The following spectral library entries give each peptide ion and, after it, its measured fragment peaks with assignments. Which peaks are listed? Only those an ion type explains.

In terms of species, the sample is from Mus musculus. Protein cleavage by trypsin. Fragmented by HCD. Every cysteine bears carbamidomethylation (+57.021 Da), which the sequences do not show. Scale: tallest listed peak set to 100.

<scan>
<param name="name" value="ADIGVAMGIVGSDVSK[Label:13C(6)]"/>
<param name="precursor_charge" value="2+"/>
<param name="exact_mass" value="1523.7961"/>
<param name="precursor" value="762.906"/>
<mz>867.488 357.177 598.314 697.382 1069.566 240.165 998.528 228.134 286.140 359.156 129.102 157.097 270.181 428.250 456.245 171.113 339.234 1225.654 373.191 454.261 541.294 329.181 135.122 810.464 153.133 339.166 527.282 260.106 143.118 341.219 302.153 385.208 260.088 159.076 201.124 222.155 187.071 300.155 438.234 359.175 357.212 499.287 401.222 272.161 580.303 203.085 136.106 229.119 242.077</mz>
<abundance>100 93 92 86 77 69 53 48 47 43 41 38 36 34 31 31 31 30 26 26 23 20 20 20 19 19 17 17 16 16 15 14 13 13 13 13 13 12 12 11 7 7 6 6 6 6 5 5 4</abundance>
<annotation>"y(9)" "b(4)" "y(6)" "y(7)" "y(11)" "y(2)" "y(10)" "int(GVA)" "int(DIG)" "int(VGSD)" "int(GV-CO)" "int(GV)" "int(IGV)" "a(5)" "b(5)" "int(IG)" "y(3)" "y(13)" "int(AMGI)" "y(4)" "y(5)" "a(4)" "y(1)-H2O" "y(8)" "y(1)" "b(4)-H2O" "b(6)" "int(AMG)" "int(IG-CO)" "int(IGVA)" "int(VAM)" "int(DIGV)" "int(GSD)" "a(2)" "int(DI-CO)" "y(2)-H2O" "b(2)" "b(3)" "b(5)-H2O" "int(GVAM)" "int(IVGS)" "a(6)" "int(MGIV)" "a(3)" "y(6)-H2O" "int(AM)" "y(1)-NH3" "int(DI)" "int(GSD-H2O)"</annotation>
</scan>
Certainty: 99%

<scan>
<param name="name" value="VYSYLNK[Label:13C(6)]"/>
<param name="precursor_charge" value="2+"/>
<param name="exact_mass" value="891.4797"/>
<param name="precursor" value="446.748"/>
<mz>136.076 72.082 235.145 267.177 251.103 135.123 223.108 153.134 86.097 380.261 630.358 250.149 396.157 263.140 249.165 364.188 136.106 543.325 228.135 414.167 793.419 277.156 363.234 233.093</mz>
<abundance>100 75 42 21 16 16 13 9 9 8 7 6 4 4 4 3 3 3 2 2 2 2 1 1</abundance>
<annotation>"Y immonium" "V immonium" "a(2)" "y(2)" "int(YS)" "y(1)-H2O" "int(YS-CO)" "y(1)" "L/I immonium" "y(3)" "y(5)" "y(2)-NH3" "int(YSY-H2O)" "b(2)" "y(2)-H2O" "int(SYL)" "y(1)-NH3" "y(4)" "int(LN)" "int(YSY)" "y(6)" "int(YL)" "y(3)-NH3" "int(YS-H2O)"</annotation>
</scan>
Certainty: 99%

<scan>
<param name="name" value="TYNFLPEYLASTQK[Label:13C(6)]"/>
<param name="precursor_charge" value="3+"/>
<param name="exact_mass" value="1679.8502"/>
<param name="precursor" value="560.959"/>
<mz>136.076 540.308 237.124 120.082 653.395 227.103 379.161 469.271 234.124 153.133 816.462 262.120 135.123 281.193 526.234 621.308 264.166 639.316 390.168 498.234 230.114 265.118 382.241 263.183 199.108 622.295 375.203 136.107</mz>
<abundance>100 58 53 52 33 32 28 24 21 20 17 12 11 10 10 9 8 8 8 8 8 7 7 7 6 6 5 5</abundance>
<annotation>"Y immonium" "y(5)" "a(2)" "F immonium" "y(6)" "int(PE)" "b(3)" "y(4)" "int(NF-CO)" "y(1)" "y(7)" "int(NF)" "y(1)-H2O" "y(2)" "b(4)" "b(5)-H2O" "y(2)-NH3" "b(5)" "int(PEY)" "a(4)" "int(TQ)" "b(2)" "y(3)" "y(2)-H2O" "int(PE-CO)" "b(5)-NH3" "int(NFL)" "y(1)-NH3"</annotation>
</scan>
Certainty: 99%

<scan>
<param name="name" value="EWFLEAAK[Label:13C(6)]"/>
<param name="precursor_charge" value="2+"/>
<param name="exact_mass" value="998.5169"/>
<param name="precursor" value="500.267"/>
<mz>120.081 295.208 153.134 424.251 86.097 537.336 224.171 233.166 135.123 684.404 288.135 406.241 298.120 261.161 136.107 314.172 159.092 243.135 390.204 84.045 102.056 206.160 461.240 445.189 272.125 385.209 201.088 215.140 316.131 115.087 143.082 207.144 173.094</mz>
<abundance>100 28 25 24 24 22 20 20 19 18 13 13 13 12 10 10 8 8 6 6 6 5 5 4 4 3 3 3 2 1 1 1 1</abundance>
<annotation>"F immonium" "y(3)" "y(1)" "y(4)" "L/I immonium" "y(5)" "y(2)" "int(FL-CO)" "y(1)-H2O" "y(6)" "a(2)" "y(4)-H2O" "b(2)-H2O" "int(FL)" "y(1)-NH3" "int(LEA)" "W immonium" "int(LE)" "int(FLE)" "E-H2O immonium" "a(1)" "y(2)-H2O" "int(FLEA)" "b(3)-H2O" "int(EAA)" "int(LEAA)" "int(EA)" "int(LE-CO)" "b(2)" "int(AA-CO)" "int(AA)" "y(2)-NH3" "int(EA-CO)"</annotation>
</scan>
Certainty: 99%

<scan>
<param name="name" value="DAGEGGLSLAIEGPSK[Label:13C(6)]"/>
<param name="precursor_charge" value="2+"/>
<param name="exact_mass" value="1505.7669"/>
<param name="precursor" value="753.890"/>
<mz>187.071 244.093 394.239 907.516 159.077 1134.641 523.282 707.405 135.123 171.113 636.366 143.118 201.124 337.218 820.486 102.055 153.133</mz>
<abundance>100 75 72 48 44 40 33 20 16 15 14 12 11 11 10 10 8</abundance>
<annotation>"b(2)" "b(3)" "y(4)" "y(9)" "a(2)" "y(12)" "y(5)" "y(7)" "y(1)-H2O" "int(GL)" "y(6)" "int(GL-CO)" "int(LS)" "y(3)" "y(8)" "E immonium" "y(1)"</annotation>
</scan>
Certainty: 99%